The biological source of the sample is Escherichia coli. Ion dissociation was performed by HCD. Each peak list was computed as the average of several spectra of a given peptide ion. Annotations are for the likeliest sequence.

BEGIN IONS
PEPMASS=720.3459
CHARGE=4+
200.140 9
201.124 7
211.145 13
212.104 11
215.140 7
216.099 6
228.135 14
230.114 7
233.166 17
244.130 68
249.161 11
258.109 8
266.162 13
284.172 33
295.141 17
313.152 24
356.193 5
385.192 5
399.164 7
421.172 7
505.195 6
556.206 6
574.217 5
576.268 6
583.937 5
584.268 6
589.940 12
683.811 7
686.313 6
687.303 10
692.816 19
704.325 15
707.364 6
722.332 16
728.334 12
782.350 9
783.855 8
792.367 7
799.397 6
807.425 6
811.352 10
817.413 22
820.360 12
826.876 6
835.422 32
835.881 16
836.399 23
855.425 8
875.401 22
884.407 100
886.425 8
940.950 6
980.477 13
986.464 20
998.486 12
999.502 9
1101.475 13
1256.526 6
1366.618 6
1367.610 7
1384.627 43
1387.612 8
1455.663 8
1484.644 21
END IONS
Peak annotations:
284.17 → y2
855.43 → y6
986.46 → y7
1384.63 → y10
692.82 → y10++
1455.66 → y11
728.33 → y11++
792.37 → y12++
835.88 → y13++
884.41 → y14++
589.94 → y14+++
940.95 → y15++
258.11 → b2
421.17 → b3
722.33 → b6
835.42 → b7
998.49 → b8
266.16 → y2-H2O
1367.61 → y10-NH3
683.81 → y10-H2O++
783.86 → y12-NH3++
826.88 → y13-H2O++
875.40 → y14-H2O++
505.20 → b4-NH3
704.33 → b6-H2O
817.41 → b7-H2O
980.48 → b8-H2O
230.11 → a2
807.43 → a7
201.12 → internal SL
211.15 → internal IP
216.10 → internal SQ
295.14 → internal PSQ-H2O
313.15 → internal PSQ
399.16 → internal PWD
999.50 → b8 13C
Suggested sequence: QEYTSLLYIPSQAPWDMWNRDHK 99%
Modified residues: none | Molecular formula: C131H188N34O38S | Monoisotopic mass: 2877.3544 Da | Intensity explained: 64% | Bond coverage: 13 of 22 | Source protein: Chaperone protein HtpG (htpG, P0A6Z3) | Order not shown by the fragments: Q1-E2, T4-L6, P14-D16, W18-D21, H22-K23